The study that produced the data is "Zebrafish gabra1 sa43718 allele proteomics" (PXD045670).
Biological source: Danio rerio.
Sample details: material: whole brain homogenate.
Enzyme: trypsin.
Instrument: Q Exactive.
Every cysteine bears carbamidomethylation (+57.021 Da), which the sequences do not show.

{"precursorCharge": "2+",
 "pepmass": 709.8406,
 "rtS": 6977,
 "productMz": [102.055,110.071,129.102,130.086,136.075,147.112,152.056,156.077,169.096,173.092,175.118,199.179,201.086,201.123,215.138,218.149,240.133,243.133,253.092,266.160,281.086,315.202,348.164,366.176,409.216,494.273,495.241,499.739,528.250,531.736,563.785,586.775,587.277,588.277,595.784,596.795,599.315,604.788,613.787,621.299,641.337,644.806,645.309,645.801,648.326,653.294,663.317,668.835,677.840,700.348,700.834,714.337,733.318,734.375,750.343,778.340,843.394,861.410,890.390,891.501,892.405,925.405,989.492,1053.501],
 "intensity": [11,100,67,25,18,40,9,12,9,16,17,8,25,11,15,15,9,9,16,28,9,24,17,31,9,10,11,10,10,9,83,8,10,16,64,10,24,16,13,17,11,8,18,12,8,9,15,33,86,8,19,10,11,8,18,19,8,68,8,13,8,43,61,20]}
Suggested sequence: VENM[+15.9949]ELVPCPSK
Confidence: probable, 85%
Other candidates: anything else - outside chance, 15%
Modified residues: oxidation on M4 | Error: +6.0 ppm | Matched intensity: 32% | Protein match: Villin-1 (vil1, F1QVU3) | Location: 25-36 | Organism: Danio rerio | Measured neutral mass: 1417.667 Da | Order not fixed by the main ion series: V1-E2, N3-V7, P8-S11
What each peak is:
677.840: precursor-CH4SO^2
563.785: y10-CH4SO^2
129.102: y1-H2O
595.784: y10^2
147.112: y1
130.086: y1-NH3
700.834: precursor-H2O^2
588.277: y5
102.055: immonium E
201.123: a2
587.277: y10-NH3^2
586.775: y10-H2O^2